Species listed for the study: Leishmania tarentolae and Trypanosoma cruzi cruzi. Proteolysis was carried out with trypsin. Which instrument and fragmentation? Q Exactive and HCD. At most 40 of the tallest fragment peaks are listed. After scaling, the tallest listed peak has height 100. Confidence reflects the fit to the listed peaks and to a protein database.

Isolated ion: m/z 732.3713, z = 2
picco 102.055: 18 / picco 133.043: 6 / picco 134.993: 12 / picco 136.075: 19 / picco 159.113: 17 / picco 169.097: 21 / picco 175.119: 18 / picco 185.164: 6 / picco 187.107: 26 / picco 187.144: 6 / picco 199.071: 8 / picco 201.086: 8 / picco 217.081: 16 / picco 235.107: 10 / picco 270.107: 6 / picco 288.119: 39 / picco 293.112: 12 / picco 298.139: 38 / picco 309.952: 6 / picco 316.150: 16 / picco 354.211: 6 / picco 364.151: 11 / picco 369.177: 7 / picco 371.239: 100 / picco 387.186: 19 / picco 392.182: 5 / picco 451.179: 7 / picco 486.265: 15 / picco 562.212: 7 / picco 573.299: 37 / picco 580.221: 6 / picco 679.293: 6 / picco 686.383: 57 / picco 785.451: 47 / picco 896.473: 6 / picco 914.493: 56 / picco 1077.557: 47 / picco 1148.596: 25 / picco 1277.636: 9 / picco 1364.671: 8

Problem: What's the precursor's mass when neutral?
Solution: Applying (m/z − 1.00728) × 2 yields 1462.728 Da.

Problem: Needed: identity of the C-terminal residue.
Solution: R = arginine.

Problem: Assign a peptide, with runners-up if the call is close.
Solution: VSEAYEVLSDPVR - high

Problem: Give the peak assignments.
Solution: 175.119 is y1, 371.239 is y3, 486.265 is y4, 573.299 is y5, 686.383 is y6, 785.451 is y7, 914.493 is y8, 1077.557 is y9, 1148.596 is y10, 1277.636 is y11, 1364.671 is y12, 187.107 is b2, 316.150 is b3, 387.186 is b4, 679.293 is b6, 354.211 is y3-NH3, 169.097 is b2-H2O, 298.139 is b3-H2O, 369.177 is b4-H2O, 159.113 is a2, 199.071 is int(SE-H2O), 201.086 is int(EA), 217.081 is int(SE), 235.107 is int(AY), 270.107 is int(SEA-H2O), 288.119 is int(SEA), 293.112 is int(YE), 364.151 is int(EAY), 392.182 is int(YEV), 451.179 is int(SEAY), 102.055 is E immonium, 136.075 is Y immonium

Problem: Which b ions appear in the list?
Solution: b2, b3, b4 and b6.